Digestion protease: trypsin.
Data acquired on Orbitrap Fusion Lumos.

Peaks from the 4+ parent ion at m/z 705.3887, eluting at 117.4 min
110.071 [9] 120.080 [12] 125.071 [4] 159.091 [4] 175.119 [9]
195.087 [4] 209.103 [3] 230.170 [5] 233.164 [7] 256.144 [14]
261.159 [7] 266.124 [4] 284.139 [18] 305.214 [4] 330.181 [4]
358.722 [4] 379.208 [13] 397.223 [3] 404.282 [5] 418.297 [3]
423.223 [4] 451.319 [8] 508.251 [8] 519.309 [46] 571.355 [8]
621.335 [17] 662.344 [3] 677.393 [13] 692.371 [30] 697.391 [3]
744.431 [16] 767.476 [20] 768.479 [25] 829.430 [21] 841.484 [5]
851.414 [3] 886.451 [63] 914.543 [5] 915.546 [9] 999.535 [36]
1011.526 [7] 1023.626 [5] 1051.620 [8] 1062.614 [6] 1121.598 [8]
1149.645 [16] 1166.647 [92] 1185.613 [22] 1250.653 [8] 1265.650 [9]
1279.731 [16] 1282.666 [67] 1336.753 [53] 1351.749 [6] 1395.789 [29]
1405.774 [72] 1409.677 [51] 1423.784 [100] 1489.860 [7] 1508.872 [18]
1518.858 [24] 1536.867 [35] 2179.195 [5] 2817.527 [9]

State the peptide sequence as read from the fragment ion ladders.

In neutral form, the 4+ precursor at m/z 705.3887 has a mass of 2817.526 Da.

y ladder, starting at 19.018 for water plus a proton, read from the C-terminus:
y1 175.119: +156.101 = R
y3 379.208: +204.089 = maybe F + G; order not shown
y4 508.251: +129.043 = E
y5 621.335: +113.084 = L/I
y6 692.371: +71.036 = A
y7 829.430: +137.059 = H
y8 886.451: +57.021 = G
y9 999.535: +113.084 = L/I
y10 1185.613: +186.078 = W
y11 1282.666: +97.053 = P
Whole peptide (MH+) minus the last y ion: 1535.87 = residues not identified by this step

The b-ion series, read from the N-terminus, with a start of 1.007 (one proton):
b? 744.431: +743.424 = residues not identified by this step
b? 841.484: +97.053 = P
b? 1051.620: +210.136 = maybe L/I + P; order not shown
b? 1166.647: +115.027 = D
b? 1279.731: +113.084 = L/I
b? 1336.753: +57.022 = G
b? 1423.784: +87.031 = S
b? 1536.867: +113.083 = L/I

Partial sequence: [743.424 Da]P[210.136 Da]DLGSLPWLGHALE[204.089 Da]R. Each L may be isoleucine.

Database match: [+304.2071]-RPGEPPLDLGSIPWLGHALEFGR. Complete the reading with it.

[+304.2071]-RPGE weighs 743.425, for the gap of 743.424.
PL weighs 210.137, for the gap of 210.136.
FG weighs 204.090, for the gap of 204.089.
Total: 2817.525 Da calculated, 2817.526 Da from the precursor.

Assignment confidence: confident, 99%
Explained peaks: b11 1423.784, b8 1166.647, b11-H2O 1405.774, y11 1282.666, y8 886.451, b10 1336.753, y9 999.535, b12 1536.867, y6 692.371, a11 1395.789, b12-H2O 1518.858, y10 1185.613, y7 829.430, a12 1508.872, int PW 284.139, y5 621.335, b9 1279.731, b4 744.431, int PW-CO 256.144, y3 379.208, immonium F 120.080, immonium H 110.071, y1 175.119, y11-NH3 1265.650, b7 1051.620, y4 508.251, a7 1023.626, b5 841.484, immonium W 159.091, int PPLD 423.223, cleaved tag 305.214, int GHA 266.124, int GH 195.087, int IPW 397.223, int PWLGHA 662.344, int HA 209.103